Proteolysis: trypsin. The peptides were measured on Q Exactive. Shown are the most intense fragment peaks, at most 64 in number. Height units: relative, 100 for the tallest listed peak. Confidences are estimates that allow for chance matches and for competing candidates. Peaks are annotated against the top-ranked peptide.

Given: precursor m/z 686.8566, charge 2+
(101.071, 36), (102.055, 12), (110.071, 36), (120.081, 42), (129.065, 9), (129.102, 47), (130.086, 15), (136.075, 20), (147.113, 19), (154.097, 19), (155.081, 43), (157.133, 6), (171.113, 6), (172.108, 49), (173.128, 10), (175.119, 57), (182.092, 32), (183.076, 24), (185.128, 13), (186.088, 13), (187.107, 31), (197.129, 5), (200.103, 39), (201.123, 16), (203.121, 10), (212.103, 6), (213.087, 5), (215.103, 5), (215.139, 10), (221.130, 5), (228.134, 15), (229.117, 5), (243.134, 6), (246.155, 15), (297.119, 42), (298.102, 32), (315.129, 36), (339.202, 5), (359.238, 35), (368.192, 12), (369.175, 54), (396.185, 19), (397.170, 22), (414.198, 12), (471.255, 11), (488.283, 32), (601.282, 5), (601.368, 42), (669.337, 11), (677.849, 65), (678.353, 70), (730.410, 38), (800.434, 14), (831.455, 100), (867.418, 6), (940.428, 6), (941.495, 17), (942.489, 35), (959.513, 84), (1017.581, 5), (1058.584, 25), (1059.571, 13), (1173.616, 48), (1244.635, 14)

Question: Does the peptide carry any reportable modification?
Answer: The answer is no.

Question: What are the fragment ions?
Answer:
* 831.455 = y7
* 959.513 = y8
* 678.353 = parent-H2O++ isotope
* 677.849 = parent-H2O++
* 175.119 = y1
* 172.108 = a2
* 1173.616 = y10
* 601.368 = y5
* 297.119 = b3-H2O
* 200.103 = b2
* 730.410 = y6
* 101.071 = a1
* 315.129 = b3
* 359.238 = y3
* 942.489 = y8-NH3
* 182.092 = b2-H2O
* 488.283 = y4
* 298.102 = b3-NH3
* 187.107 = int DV-CO
* 1058.584 = y9
* 183.076 = b2-NH3
* 397.170 = b4-NH3
* 396.185 = b4-H2O
* 941.495 = y8-H2O
* 228.134 = int VQ
* 246.155 = y2
* 1244.635 = y11
* 185.128 = int LA
* 102.055 = imm. E
* 414.198 = b4
* 471.255 = y4-NH3
* 215.139 = int EI-CO
* 867.418 = b8-H2O
* 157.133 = int LA-CO
* 243.134 = int EI
* 215.103 = int DV

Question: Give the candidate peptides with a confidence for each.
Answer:
1) QADVQTEIELAR	99%

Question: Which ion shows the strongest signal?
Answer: At m/z 831.455: y7, corresponding to the last 7 residues (TEIELAR), charge 1+.

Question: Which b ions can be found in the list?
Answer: b2, b3 and b4.

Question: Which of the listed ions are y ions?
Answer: y1, y2, y3, y4, y5, y6, y7, y8, y9, y10 and y11.